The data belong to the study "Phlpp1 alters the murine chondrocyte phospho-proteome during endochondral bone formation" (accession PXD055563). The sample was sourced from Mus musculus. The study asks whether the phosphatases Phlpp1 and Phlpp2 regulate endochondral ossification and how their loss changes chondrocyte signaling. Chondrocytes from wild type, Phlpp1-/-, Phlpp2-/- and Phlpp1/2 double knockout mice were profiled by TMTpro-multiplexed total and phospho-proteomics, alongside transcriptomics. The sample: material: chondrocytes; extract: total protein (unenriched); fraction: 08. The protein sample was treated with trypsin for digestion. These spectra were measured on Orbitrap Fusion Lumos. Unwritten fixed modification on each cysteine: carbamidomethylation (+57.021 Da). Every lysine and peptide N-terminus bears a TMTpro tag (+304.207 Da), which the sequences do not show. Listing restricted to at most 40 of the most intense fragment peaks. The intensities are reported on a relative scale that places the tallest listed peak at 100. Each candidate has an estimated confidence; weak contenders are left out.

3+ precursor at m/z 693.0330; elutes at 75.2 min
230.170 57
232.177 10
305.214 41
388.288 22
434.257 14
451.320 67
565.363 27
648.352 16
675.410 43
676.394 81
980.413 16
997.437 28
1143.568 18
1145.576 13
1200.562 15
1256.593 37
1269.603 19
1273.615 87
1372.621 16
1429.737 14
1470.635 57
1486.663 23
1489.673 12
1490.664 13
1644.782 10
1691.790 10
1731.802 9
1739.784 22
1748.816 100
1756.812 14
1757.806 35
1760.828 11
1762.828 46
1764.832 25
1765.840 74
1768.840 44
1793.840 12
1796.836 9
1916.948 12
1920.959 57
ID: EVDEQMLNVQNK with a sodium ion in place of a proton (+21.982 Da) (unlocalised) (0.40)
Annotated peaks: 305.214: whole tag, 434.257: b1, 451.320: y1, 565.363: y2, 648.352: b3, 675.410: y3-H2O, 676.394: y3-NH3, 1429.737: y9